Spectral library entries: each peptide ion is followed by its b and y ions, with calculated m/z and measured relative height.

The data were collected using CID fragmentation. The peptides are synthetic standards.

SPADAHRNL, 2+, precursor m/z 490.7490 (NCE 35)
185.09; 205 = b2,
246.14; 83 = y2,
256.13; 196 = b3,
270.16; 23 = y4²⁺,
290.13; 6 = b6²⁺,
305.67; 155 = y5²⁺,
363.19; 112 = y6²⁺,
368.18; 87 = b7²⁺,
371.16; 521 = b4,
398.71; 714 = y7²⁺,
402.25; 599 = y3,
425.20; 613 = b8²⁺,
442.19; 238 = b5,
447.23; 999 = y8²⁺,
539.30; 847 = y4,
579.25; 227 = b6,
610.34; 665 = y5,
725.37; 792 = y6,
735.35; 225 = b7,
796.41; 542 = y7,
849.40; 13 = b8,
893.46; 10 = y8

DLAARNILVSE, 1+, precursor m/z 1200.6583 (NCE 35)
371.19; 3 = b4,
447.24; 1 = y4,
527.29; 32 = b5,
560.33; 2 = y5,
641.34; 24 = b6,
674.37; 4 = y6,
754.42; 16 = b7,
830.47; 19 = y7,
867.50; 30 = b8,
901.51; 21 = y8,
966.57; 55 = b9,
972.55; 38 = y9,
1053.61; 80 = b10,
1085.63; 999 = y10

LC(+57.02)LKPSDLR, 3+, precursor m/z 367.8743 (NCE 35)
175.12; 15 = y1,
202.12; 1 = y3²⁺,
258.15; 21 = b4²⁺,
274.12; 191 = b2,
288.20; 212 = y2,
294.16; 54 = y5²⁺,
306.68; 16 = b5²⁺,
350.20; 127 = b6²⁺,
358.21; 584 = y6²⁺,
387.21; 16 = b3,
403.23; 39 = y3,
407.71; 26 = b7²⁺,
414.75; 781 = y7²⁺,
490.26; 14 = y4,
494.77; 999 = y8²⁺,
515.30; 5 = b4,
587.31; 311 = y5,
612.35; 1 = b5,
699.39; 1 = b6,
715.41; 6 = y6

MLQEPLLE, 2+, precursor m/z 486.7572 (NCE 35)
148.06; 214 = y1,
245.13; 124 = b2,
261.14; 204 = y2,
373.19; 265 = b3,
374.23; 115 = y3,
471.28; 999 = y4,
502.23; 583 = b4,
599.29; 52 = b5,
600.32; 160 = y5,
712.37; 377 = b6,
728.38; 27 = y6,
825.45; 957 = b7,
841.47; 56 = y7

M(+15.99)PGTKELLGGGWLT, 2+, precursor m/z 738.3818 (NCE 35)
233.15; 19 = y2,
245.10; 21 = b2,
302.12; 5 = b3,
387.20; 3 = b7²⁺,
403.16; 19 = b4,
419.23; 11 = y3,
472.25; 31 = b9²⁺,
476.25; 6 = y4,
500.76; 10 = b10²⁺,
529.27; 25 = b11²⁺,
531.26; 22 = b5,
533.27; 10 = y5,
537.30; 7 = y10²⁺,
587.83; 11 = y11²⁺,
590.29; 142 = y6,
616.34; 23 = y12²⁺,
622.31; 658 = b12²⁺,
660.30; 61 = b6,
664.86; 470 = y13²⁺,
678.85; 999 = b13²⁺,
703.38; 79 = y7,
773.39; 96 = b7,
816.46; 21 = y8,
886.47; 251 = b8,
943.49; 58 = b9,
945.50; 20 = y9,
1000.51; 54 = b10,
1057.53; 85 = b11,
1073.60; 25 = y10,
1174.65; 17 = y11,
1231.67; 49 = y12,
1243.61; 117 = b12,
1328.72; 11 = y13,
1356.70; 2 = b13

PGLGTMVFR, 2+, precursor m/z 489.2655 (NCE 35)
155.08; 217 = b2,
175.12; 130 = y1,
268.17; 289 = b3,
322.19; 194 = y2,
325.19; 129 = b4,
327.18; 45 = y5²⁺,
412.23; 72 = y7²⁺,
421.26; 225 = y3,
426.23; 117 = b5,
552.30; 537 = y4,
557.28; 69 = b6,
653.34; 410 = y5,
656.34; 99 = b7,
710.37; 999 = y6,
803.41; 77 = b8,
823.45; 477 = y7,
880.47; 571 = y8

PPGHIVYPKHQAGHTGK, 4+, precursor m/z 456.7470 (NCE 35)
147.11; 12 = y1,
148.09; 2 = y4³⁺,
167.09; 9 = y5³⁺,
195.10; 37 = b4²⁺,
195.11; 37 = b2,
204.13; 25 = y2,
250.13; 5 = y5²⁺,
251.64; 234 = b5²⁺,
279.14; 2 = y8³⁺,
285.65; 4 = y6²⁺,
301.18; 437 = b6²⁺,
305.18; 59 = y3,
330.52; 8 = b9³⁺,
349.68; 71 = y7²⁺,
354.19; 92 = y10³⁺,
376.21; 80 = b10³⁺,
382.71; 201 = b7²⁺,
389.19; 702 = b4,
408.55; 220 = y11³⁺,
418.21; 258 = y8²⁺,
418.90; 203 = b11³⁺,
431.23; 24 = b8²⁺,
441.57; 90 = y12³⁺,
442.58; 202 = b12³⁺,
479.27; 121 = y13³⁺,
482.26; 80 = y9²⁺,
495.28; 109 = b9²⁺,
499.26; 97 = y5,
502.28; 331 = b5,
507.27; 180 = b14³⁺,
524.95; 118 = y14³⁺,
530.79; 999 = y10²⁺,
540.95; 132 = b15³⁺,
543.96; 63 = y15³⁺,
559.96; 309 = b16³⁺,
563.81; 108 = b10²⁺,
570.30; 477 = y6,
576.31; 958 = y16³⁺,
601.35; 269 = b6,
612.32; 831 = y11²⁺,
627.84; 13 = b11²⁺,
661.85; 495 = y12²⁺,
663.36; 73 = b12²⁺,
691.87; 19 = b13²⁺,
698.36; 72 = y7,
718.39; 84 = y13²⁺,
760.40; 21 = b14²⁺,
764.41; 144 = b7,
786.92; 8 = y14²⁺,
815.43; 2 = y15²⁺,
835.42; 62 = y8,
839.43; 1 = b16²⁺,
963.51; 4 = y9,
989.56; 12 = b9,
1060.56; 2 = y10

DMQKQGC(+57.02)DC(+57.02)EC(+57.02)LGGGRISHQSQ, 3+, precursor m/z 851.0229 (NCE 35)
247.07; 13 = b2,
252.12; 2 = b4²⁺,
316.15; 6 = b5²⁺,
350.17; 13 = y6²⁺,
362.17; 43 = y3,
375.13; 77 = b3,
428.23; 17 = y7²⁺,
456.74; 20 = y8²⁺,
482.19; 15 = b8²⁺,
485.25; 71 = y9²⁺,
499.23; 100 = y4,
503.23; 157 = b4,
513.76; 69 = y10²⁺,
562.20; 18 = b9²⁺,
570.30; 58 = y11²⁺,
586.26; 99 = y5,
626.72; 20 = b10²⁺,
631.29; 385 = b5,
650.31; 120 = y12²⁺,
688.31; 58 = b6,
699.34; 81 = y6,
706.74; 84 = b11²⁺,
714.84; 67 = y13²⁺,
763.28; 457 = b12²⁺,
791.79; 26 = b13²⁺,
794.85; 502 = y14²⁺,
820.30; 125 = b14²⁺,
852.36; 5 = y15²⁺,
855.44; 14 = y7,
912.46; 59 = y8,
926.86; 77 = b16²⁺,
932.38; 92 = y16²⁺,
960.89; 908 = y17²⁺,
963.37; 253 = b8,
969.49; 231 = y9,
983.41; 187 = b17²⁺,
1024.92; 250 = y18²⁺,
1026.51; 573 = y10,
1088.97; 508 = y19²⁺,
1095.45; 999 = b19²⁺,
1123.40; 31 = b9,
1139.59; 85 = y11,
1153.00; 44 = y20²⁺,
1159.48; 569 = b20²⁺,
1203.00; 128 = b21²⁺,
1218.52; 6 = y21²⁺,
1252.44; 49 = b10,
1299.62; 62 = y12,
1412.47; 25 = b11,
1428.66; 20 = y13,
1525.55; 23 = b12,
1582.58; 13 = b13,
1588.70; 15 = y14,
1639.60; 4 = b14,
1696.62; 1 = b15,
1703.72; 1 = y15,
1965.80; 1 = b17

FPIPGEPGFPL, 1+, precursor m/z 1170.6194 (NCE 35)
358.21; 12 = b3,
376.22; 14 = y3,
433.24; 3 = y4,
455.27; 28 = b4,
512.29; 29 = b5,
530.30; 439 = y5,
641.33; 337 = b6,
659.34; 161 = y6,
716.36; 4 = y7,
738.38; 11 = b7,
795.40; 88 = b8,
813.41; 999 = y8,
926.50; 95 = y9,
942.47; 907 = b9,
1023.55; 29 = y10,
1039.52; 43 = b10

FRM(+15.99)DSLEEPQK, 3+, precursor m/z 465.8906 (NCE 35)
138.09; 1 = y2²⁺,
147.11; 41 = y1,
152.59; 1 = b2²⁺,
186.62; 16 = y3²⁺,
226.11; 33 = b3²⁺,
251.14; 13 = y4²⁺,
275.17; 17 = y2,
283.62; 65 = b4²⁺,
304.18; 33 = b2,
315.66; 101 = y5²⁺,
327.14; 304 = b5²⁺,
372.20; 409 = y6²⁺,
372.22; 409 = y3,
383.68; 462 = b6²⁺,
415.72; 39 = y7²⁺,
448.20; 334 = b7²⁺,
451.21; 26 = b3,
473.23; 1 = y8²⁺,
501.27; 305 = y4,
512.72; 242 = b8²⁺,
546.75; 10 = y9²⁺,
561.25; 11 = b9²⁺,
566.24; 93 = b4,
625.28; 202 = b10²⁺,
630.31; 999 = y5,
653.27; 165 = b5,
743.39; 171 = y6,
766.36; 103 = b6,
830.43; 20 = y7,
895.40; 19 = b7,
945.45; 1 = y8,
1024.44; 20 = b8,
1121.49; 1 = b9

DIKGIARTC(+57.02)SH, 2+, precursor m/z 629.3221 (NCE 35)
229.12; 12 = b2,
243.11; 62 = y2,
264.16; 2 = b5²⁺,
357.21; 27 = b3,
366.17; 2 = y6²⁺,
403.14; 36 = y3,
414.23; 98 = b4,
422.71; 14 = y7²⁺,
428.26; 14 = b8²⁺,
451.22; 136 = y8²⁺,
504.19; 77 = y4,
508.27; 30 = b9²⁺,
515.27; 999 = y9²⁺,
527.32; 302 = b5,
551.79; 43 = b10²⁺,
571.81; 940 = y10²⁺,
598.36; 136 = b6,
660.29; 100 = y5,
731.33; 429 = y6,
754.46; 92 = b7,
844.41; 150 = y7,
855.50; 53 = b8,
901.43; 859 = y8,
1015.54; 53 = b9,
1029.53; 65 = y9,
1102.57; 177 = b10,
1142.61; 1 = y10

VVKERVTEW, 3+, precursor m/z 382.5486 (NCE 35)
199.14; 71 = b2,
205.10; 179 = y1,
228.64; 2 = b4²⁺,
306.70; 9 = b5²⁺,
327.24; 2 = b3,
334.14; 4 = y2,
345.68; 1 = y5²⁺,
356.23; 22 = b6²⁺,
406.75; 42 = b7²⁺,
410.20; 1 = y6²⁺,
456.28; 10 = b4,
471.27; 999 = b8²⁺,
474.25; 157 = y7²⁺,
523.79; 95 = y8²⁺,
534.26; 2 = y4,
612.38; 1 = b5,
690.36; 1 = y5,
711.45; 2 = b6,
812.50; 1 = b7,
941.54; 1 = b8